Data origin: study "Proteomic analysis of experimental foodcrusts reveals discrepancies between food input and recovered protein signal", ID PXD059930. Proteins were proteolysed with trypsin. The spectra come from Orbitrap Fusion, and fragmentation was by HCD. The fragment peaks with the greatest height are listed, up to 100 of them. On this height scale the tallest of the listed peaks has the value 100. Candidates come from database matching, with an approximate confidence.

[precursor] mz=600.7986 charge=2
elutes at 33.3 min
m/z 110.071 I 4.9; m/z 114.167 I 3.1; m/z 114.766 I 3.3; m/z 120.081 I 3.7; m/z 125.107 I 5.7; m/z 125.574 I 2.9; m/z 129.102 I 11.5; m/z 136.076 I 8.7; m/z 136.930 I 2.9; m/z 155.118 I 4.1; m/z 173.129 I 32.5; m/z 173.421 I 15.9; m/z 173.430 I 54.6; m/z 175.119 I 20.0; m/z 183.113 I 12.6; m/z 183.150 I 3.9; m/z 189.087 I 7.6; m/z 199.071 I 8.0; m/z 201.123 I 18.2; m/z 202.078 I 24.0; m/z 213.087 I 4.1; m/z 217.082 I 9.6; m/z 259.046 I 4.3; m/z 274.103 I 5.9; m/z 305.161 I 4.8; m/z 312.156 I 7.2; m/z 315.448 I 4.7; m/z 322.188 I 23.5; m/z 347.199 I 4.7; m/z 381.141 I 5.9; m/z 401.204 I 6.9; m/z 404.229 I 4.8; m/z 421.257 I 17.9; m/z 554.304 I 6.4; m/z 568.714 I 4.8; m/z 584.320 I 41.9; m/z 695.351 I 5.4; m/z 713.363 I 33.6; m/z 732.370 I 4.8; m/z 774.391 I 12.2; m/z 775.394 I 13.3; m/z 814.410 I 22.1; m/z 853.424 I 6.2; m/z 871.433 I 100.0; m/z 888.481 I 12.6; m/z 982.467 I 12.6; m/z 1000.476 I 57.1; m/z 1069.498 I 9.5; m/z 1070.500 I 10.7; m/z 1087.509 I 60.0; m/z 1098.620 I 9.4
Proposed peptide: LSEGTEYVFR - very strong
Modifications: none | Monoisotopic mass: 1199.5823 Da | Precursor error: +0.3 ppm | Intensity explained: 70% | Bonds covered: 9 of 9 | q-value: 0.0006 | Order not fixed by the main ion series: none
Explained peaks:
120.081  Imm-F
136.076  Imm-Y
173.129  a2
175.119  y1
183.113  b2-H2O
189.087  int SE-CO
199.071  int SE-H2O
201.123  b2
217.082  int SE
274.103  int SEG
305.161  y2-NH3
312.156  b3-H2O
322.188  y2
404.229  y3-NH3
421.257  y3
584.320  y4
695.351  y5-H2O
713.363  y5
814.410  y6
853.424  y7-H2O
871.433  y7
982.467  y8-H2O
1000.476  y8
1069.498  y9-H2O
1070.500  y9-H2O M+1
1087.509  y9